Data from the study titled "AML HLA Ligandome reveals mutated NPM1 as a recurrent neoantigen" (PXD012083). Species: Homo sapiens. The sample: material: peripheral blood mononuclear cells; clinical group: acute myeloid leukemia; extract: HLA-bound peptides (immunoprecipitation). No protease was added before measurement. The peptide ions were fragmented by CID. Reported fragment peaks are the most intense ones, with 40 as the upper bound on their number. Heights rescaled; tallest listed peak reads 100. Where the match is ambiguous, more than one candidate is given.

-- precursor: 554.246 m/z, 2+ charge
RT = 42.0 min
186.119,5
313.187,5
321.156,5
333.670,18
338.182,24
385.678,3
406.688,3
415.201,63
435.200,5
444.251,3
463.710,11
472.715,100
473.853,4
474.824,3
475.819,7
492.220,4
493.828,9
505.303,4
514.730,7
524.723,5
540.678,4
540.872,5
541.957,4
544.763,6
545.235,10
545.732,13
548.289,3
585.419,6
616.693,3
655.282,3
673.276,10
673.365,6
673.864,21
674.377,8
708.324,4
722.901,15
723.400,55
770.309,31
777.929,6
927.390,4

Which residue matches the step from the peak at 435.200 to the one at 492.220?
The spacing comes out at 57.020. That corresponds to glycine (G), residue mass 57.021.

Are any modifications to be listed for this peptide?
Modifications to report: none.

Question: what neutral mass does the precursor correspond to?
With 1.00728 as the proton mass, (m/z − 1.00728) × 2 = 1106.477 Da.

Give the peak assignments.
338.182  y2 +RY
415.201  y6²⁺
472.715  y7²⁺ +D
435.200  b3 +YDR
492.220  b4 +G
655.282  b5 +Y
770.309  b6 +D
463.710  b7²⁺ +R
321.156  y2-NH3
406.688  y6-NH3²⁺
927.390  y7-NH3
545.732  prec-NH3²⁺

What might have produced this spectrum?
YDRGYDRY
How sure: 0.99
Lower-ranked matches: none

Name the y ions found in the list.
y2, y6 and y7.

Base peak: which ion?
m/z 472.715 is due to y7²⁺, that is, the last 7 residues (DRGYDRY), charge 2+.